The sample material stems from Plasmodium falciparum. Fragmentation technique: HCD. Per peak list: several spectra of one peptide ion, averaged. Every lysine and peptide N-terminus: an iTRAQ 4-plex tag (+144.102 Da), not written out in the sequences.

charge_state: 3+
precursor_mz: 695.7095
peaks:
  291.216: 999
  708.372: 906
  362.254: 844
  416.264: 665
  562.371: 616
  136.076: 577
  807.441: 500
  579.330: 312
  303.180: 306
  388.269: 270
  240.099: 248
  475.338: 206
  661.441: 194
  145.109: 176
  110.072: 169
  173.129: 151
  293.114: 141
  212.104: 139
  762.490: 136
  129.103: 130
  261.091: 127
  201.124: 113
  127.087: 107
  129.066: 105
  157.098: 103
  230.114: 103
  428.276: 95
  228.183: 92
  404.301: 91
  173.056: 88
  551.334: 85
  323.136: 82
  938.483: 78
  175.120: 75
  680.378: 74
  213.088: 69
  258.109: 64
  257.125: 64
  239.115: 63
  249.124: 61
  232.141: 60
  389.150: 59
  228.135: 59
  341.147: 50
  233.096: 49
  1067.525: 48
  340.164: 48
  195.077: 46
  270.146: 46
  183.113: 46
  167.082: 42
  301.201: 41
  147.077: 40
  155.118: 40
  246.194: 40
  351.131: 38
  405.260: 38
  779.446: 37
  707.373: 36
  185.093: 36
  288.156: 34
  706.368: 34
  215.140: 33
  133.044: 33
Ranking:
1) SAIYEVMEQQTVSIAK, probability 99%
Monoisotopic mass: 2084.1067 Da; Order not fixed by the main ion series: none
Identified fragments:
291.216  y1
362.254  y2
475.338  y3
562.371  y4
661.441  y5
762.490  y6
232.141  b1
303.180  b2
416.264  b3
579.330  b4
708.372  b5
807.441  b6
938.483  b7
1067.525  b8
680.378  y11-H2O++
388.269  a3
551.334  a4
779.446  a6
173.129  int TV-CO
183.113  int TV-H2O
201.124  int TV
212.104  int QT-H2O
230.114  int QT
233.096  int ME-CO
240.099  int EQ-H2O
257.125  int QQ
258.109  int EQ
261.091  int ME
270.146  int TVS-H2O
288.156  int TVS
293.114  int YE
389.150  int MEQ
136.076  Y immonium
145.109  tag ion